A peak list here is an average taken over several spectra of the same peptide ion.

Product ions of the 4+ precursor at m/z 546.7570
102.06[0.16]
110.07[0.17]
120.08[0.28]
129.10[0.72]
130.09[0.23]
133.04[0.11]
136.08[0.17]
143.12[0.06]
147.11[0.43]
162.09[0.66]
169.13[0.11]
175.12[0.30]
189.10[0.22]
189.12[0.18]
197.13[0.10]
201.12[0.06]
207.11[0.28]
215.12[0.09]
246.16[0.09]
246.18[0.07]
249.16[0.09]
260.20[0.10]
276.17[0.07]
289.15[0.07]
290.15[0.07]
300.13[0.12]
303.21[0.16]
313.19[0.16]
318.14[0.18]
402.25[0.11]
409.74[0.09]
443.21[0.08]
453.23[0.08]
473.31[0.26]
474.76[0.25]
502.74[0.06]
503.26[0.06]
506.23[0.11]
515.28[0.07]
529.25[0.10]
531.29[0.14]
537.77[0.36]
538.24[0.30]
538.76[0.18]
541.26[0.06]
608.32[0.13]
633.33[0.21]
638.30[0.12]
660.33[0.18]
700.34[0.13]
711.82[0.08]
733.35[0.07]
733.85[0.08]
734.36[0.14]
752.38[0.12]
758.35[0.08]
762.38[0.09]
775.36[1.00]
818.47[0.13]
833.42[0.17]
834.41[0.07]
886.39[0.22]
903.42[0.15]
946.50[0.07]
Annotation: y1 (147.11) | y2 (246.18) | y3 (303.21) | y5 (473.31) | y6 (633.33) | y7 (762.38) | y13^2 (733.35) | b2 (276.17) | b4 (506.23) | b11^2 (638.30) | b12^2 (711.82) | y1-H2O (129.10) | y1-NH3 (130.09) | immonium E (102.06) | immonium F (120.08) | immonium C(cam) (133.04) | y13^2 iso1 (733.85) | y13^2 iso2 (734.36)
Match: FKDDVNEVRN(+0.98)GM(+15.99)EC(+57.02)GIGVK - 95%
Mods: deamidation on N10, oxidation on M12 and carbamidomethylation on C14
Formula: C90H146N26O33S2
Monoisotopic mass: 2182.9987 Da
Bonds covered: 10 of 18
From protein: Translation initiation factor IF-2 (infB, P0A705)
Location: 848-866
Taxon: Escherichia coli
Residues the ladder does not order: F1-K2, V5-N6, E7-G11, G15-I16

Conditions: Species of origin: Escherichia coli. Fragmentation = HCD.